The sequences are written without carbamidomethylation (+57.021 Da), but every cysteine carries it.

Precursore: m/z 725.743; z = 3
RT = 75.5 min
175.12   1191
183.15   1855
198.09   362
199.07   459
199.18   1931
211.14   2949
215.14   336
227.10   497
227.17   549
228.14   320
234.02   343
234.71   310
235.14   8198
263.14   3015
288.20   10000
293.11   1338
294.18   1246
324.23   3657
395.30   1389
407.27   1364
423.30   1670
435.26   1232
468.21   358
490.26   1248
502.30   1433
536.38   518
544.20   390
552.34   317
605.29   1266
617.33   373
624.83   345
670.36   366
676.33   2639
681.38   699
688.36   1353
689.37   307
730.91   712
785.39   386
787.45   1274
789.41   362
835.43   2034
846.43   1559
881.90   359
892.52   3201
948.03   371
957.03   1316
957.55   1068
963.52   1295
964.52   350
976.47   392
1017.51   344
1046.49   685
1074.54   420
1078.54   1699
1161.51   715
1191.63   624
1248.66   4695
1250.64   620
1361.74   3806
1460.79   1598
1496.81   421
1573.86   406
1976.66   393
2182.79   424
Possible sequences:
- VYEPLLVLGLDKFADVDIR [almost certain]
Modifications: none
Molecular formula: C102H163N23O29
Calculated mass: 2174.1987 Da
Share of listed intensity explained: 74%
Bonds covered: 15 of 18
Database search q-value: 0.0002
Matched peaks: y1 +R (175.12), y2 +I (288.20), y4 +VD (502.30), y5 +D (617.33), y6 +A (688.36), y7 +F (835.43), y8 +K (963.52), y9 +D (1078.54), y10 +L (1191.63), y11 +G (1248.66), y11++ (624.83), y12 +L (1361.74), y12++ (681.38), y13 +V (1460.79), y13++ (730.91), y14++ +L (787.45), y16++ +PL (892.52), y17++ +E (957.03), b2 +VY (263.14), y6-H2O (670.36), y17-H2O++ (948.03), a2 (235.14), int(PL-CO) (183.15), int(LL-CO) (199.18), int(PL) (211.14), int(EP) (227.10), int(LL) (227.17), int(YE) (293.11), int(PLL) (324.23), int(PLLV) (423.30), int(PLLVL) (536.38)

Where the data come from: Sample from Verticillium dahliae JR2. Recorded for this sample: strain: JR2; material: vegetative mycelium; medium: potato dextrose medium; time: 72 h growth; extract: GFP-Trap affinity pull-down eluate. Cleavage enzyme: trypsin. MS/MS on Q Exactive HF, fragmentation by HCD.